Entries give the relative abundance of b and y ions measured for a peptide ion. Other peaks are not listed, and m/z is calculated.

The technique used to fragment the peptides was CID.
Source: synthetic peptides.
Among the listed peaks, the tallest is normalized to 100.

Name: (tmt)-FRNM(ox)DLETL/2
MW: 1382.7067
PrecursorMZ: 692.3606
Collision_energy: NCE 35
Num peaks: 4
455.226 88 b5^2
511.768 12 b6^2
576.289 100 b7^2
626.813 50 b8^2

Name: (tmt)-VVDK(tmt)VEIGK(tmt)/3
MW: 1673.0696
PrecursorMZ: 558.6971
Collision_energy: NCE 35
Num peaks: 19
188.642 4 y1^2
329.239 17 b1
376.276 13 y1
387.750 1 y5^2
428.307 8 b2
433.297 30 y2
450.800 30 b4^2
500.334 30 b5^2
543.334 88 b3
546.381 40 y3
564.855 22 b6^2
566.379 100 y6^2
621.397 20 b7^2
623.892 12 y7^2
649.908 10 b8^2
673.426 55 y8^2
675.424 20 y4
774.492 13 y5
1128.703 2 b6

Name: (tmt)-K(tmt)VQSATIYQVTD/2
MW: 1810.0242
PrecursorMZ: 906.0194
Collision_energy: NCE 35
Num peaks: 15
537.340 12 b6^2
587.428 2 b1
593.882 20 b7^2
625.283 1 y5
675.413 16 b8^2
686.497 2 b2
739.443 100 b9^2
788.977 61 b10^2
814.555 3 b3
839.415 29 y7
972.624 4 b5
1073.672 5 b6
1186.756 11 b7
1349.819 7 b8
1477.878 1 b9

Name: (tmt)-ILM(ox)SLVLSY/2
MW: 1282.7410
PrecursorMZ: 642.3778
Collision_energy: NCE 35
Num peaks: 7
269.113 38 y2
382.197 34 y3
481.266 10 y4
603.374 3 b3
803.490 28 b5
902.558 100 b6
1015.642 76 b7

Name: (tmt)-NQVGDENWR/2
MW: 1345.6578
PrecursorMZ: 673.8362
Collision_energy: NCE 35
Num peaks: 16
344.213 10 b1
360.159 1 y5^2
361.198 6 y2
472.272 19 b2
475.241 21 y3
571.340 19 b3
604.284 80 y4
628.362 13 b4
719.311 3 y5
743.389 100 b5
776.332 15 y6
872.431 20 b6
875.401 12 y7
986.474 21 b7
1003.459 7 y8
1172.553 10 b8

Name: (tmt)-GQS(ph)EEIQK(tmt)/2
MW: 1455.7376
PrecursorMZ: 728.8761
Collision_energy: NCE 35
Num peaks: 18
287.192 6 b1
373.734 2 y4^2
376.276 39 y1
415.250 10 b2
438.255 3 y5^2
504.334 25 y2
521.755 2 y6^2
582.249 9 b3
585.784 6 y7^2
617.418 27 y3
711.291 100 b4
746.461 18 y4
840.334 17 b5
875.504 38 y5
953.418 13 b6
1042.502 5 y6
1081.476 17 b7
1170.561 1 y7

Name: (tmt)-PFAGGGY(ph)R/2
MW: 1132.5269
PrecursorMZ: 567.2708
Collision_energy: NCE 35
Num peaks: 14
175.119 14 y1
327.223 2 b1
418.149 3 y2
474.291 58 b2
475.170 20 y3
532.192 29 y4
545.328 100 b3
589.213 64 y5
602.350 31 b4
659.371 29 b5
660.250 57 y6
716.393 41 b6
807.319 23 y7
959.423 63 b7